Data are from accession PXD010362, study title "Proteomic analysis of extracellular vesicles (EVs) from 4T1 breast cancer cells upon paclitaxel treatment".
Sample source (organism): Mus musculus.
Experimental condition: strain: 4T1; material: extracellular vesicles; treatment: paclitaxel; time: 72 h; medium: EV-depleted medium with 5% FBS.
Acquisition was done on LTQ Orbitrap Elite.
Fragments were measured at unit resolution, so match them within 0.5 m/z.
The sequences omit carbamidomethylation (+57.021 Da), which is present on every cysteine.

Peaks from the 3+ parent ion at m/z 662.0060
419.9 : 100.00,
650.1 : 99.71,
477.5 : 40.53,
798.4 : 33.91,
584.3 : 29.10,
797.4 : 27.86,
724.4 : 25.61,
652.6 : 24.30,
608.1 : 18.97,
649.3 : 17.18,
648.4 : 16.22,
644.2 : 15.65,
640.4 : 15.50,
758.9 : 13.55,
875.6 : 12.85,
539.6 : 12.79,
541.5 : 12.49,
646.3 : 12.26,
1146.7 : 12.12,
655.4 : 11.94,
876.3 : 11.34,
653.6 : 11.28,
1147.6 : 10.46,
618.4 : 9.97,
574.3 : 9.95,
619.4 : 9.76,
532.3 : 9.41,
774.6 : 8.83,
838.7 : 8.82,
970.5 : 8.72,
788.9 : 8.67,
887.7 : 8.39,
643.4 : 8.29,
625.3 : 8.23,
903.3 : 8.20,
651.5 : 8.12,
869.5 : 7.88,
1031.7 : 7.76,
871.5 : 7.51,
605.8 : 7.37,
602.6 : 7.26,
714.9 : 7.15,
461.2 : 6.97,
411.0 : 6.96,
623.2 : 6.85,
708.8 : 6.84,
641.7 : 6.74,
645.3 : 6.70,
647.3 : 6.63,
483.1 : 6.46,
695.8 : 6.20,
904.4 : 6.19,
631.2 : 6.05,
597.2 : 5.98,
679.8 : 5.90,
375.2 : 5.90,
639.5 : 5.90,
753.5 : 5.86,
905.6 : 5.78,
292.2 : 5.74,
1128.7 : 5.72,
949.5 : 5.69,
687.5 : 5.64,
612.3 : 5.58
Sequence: unknown